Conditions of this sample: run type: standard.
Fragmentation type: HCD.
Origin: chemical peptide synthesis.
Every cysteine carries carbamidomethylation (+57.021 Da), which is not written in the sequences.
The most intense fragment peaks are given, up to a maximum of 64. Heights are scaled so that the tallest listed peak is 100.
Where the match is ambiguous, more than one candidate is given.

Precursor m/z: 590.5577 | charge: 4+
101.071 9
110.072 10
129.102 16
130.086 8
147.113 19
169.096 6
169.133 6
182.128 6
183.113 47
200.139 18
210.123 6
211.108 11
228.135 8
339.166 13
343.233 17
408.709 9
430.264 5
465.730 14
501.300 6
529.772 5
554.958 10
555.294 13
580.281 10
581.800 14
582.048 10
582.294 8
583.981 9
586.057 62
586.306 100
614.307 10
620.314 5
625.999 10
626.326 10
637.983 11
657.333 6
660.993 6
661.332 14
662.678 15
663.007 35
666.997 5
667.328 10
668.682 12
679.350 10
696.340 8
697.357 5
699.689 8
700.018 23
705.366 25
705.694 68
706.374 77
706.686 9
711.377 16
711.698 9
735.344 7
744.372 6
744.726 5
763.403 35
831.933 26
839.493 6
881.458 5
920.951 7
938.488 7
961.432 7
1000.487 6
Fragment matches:
147.113 → y1
343.233 → y3
430.264 → y4
501.300 → y5
706.374 → y13 2+
763.403 → y14 2+
831.933 → y15 2+
554.958 → y15 3+
881.458 → y16 2+
938.488 → y17 2+
625.999 → y17 3+
668.682 → y18 3+
711.377 → y19 3+
228.135 → b2
697.357 → b6
620.314 → b16 3+
129.102 → y1-H2O
130.086 → y1-NH3
210.123 → b2-H2O
211.108 → b2-NH3
339.166 → b3-NH3
580.281 → b5-H2O
679.350 → b6-H2O
408.709 → b7-H2O 2+
465.730 → b8-H2O 2+
920.951 → b16-H2O 2+
1000.487 → b18-NH3 2+
101.071 → a1
200.139 → a2
586.057 → p-H2O 4+
586.306 → p-NH3 4+
110.072 → Imm-H
555.294 → y15 3+ iso1
Leading candidate: QVQQNVHNPIRTEEGQASPVK 99%
Mods: none; Calculated monoisotopic mass: 2358.2040 Da; Explained intensity: 59%; Measured neutral mass: 2358.202 Da; Residues whose order the peaks leave open: Q1-V2, P9-Q16, P19-V20